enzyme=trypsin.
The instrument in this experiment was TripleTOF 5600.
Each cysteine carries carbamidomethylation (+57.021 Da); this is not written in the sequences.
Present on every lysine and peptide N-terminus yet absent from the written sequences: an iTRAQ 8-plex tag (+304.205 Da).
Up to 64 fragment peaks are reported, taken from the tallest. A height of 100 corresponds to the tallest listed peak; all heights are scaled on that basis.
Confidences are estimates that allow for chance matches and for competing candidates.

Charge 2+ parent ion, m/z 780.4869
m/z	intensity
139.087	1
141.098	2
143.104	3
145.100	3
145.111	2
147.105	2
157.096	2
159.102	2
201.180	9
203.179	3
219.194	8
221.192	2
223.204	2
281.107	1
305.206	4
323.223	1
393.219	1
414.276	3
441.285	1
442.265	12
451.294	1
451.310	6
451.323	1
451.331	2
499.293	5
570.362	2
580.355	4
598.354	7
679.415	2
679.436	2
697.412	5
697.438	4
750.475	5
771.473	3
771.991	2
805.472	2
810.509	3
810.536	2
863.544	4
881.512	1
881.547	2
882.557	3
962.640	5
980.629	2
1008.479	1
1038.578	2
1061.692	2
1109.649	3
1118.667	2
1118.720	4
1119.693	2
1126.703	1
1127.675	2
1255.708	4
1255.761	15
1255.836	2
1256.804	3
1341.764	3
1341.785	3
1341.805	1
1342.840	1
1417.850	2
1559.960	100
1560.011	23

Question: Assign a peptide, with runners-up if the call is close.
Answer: HGVVLAVEK [high]

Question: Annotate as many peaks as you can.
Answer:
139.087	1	none
141.098	2	none
143.104	3	none
145.100	3	none
145.111	2	none
147.105	2	none
157.096	2	none
159.102	2	none
201.180	9	none
203.179	3	none
219.194	8	none
221.192	2	none
223.204	2	none
281.107	1	none
305.206	4	none
323.223	1	none
393.219	1	none
414.276	3	a_1
441.285	1	b_6++
442.265	12	b_1
451.294	1	none
451.310	6	none
451.323	1	y_1
451.331	2	none
499.293	5	b_2
570.362	2	a_3
580.355	4	y_2
598.354	7	b_3
679.415	2	b_4-H2O
679.436	2	y_3
697.412	5	none
697.438	4	b_4
750.475	5	y_4
771.473	3	p-H2O++
771.991	2	p-NH3++
805.472	2	none
810.509	3	b_5
810.536	2	none
863.544	4	y_5
881.512	1	none
881.547	2	b_6
882.557	3	none
962.640	5	none
980.629	2	b_7
1008.479	1	none
1038.578	2	none
1061.692	2	y_7
1109.649	3	b_8
1118.667	2	none
1118.720	4	y_8
1119.693	2	none
1126.703	1	none
1127.675	2	none
1255.708	4	none
1255.761	15	none
1255.836	2	none
1256.804	3	none
1341.764	3	none
1341.785	3	none
1341.805	1	none
1342.840	1	none
1417.850	2	none
1559.960	100	none
1560.011	23	none

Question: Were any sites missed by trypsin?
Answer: None present.

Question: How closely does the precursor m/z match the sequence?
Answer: Theoretical m/z 780.4901; mass error -4.1 ppm.

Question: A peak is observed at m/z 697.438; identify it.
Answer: Peak m/z 697.438 -> b_4: the first 4 residues (HGVV), charge 1+.

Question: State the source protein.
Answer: Proteasome alpha-type subunits domain-containing protein (Ahy_B09g099764, A0A444XVQ8), residues 94 to 102; the same sequence is also encoded elsewhere (other genes: 1).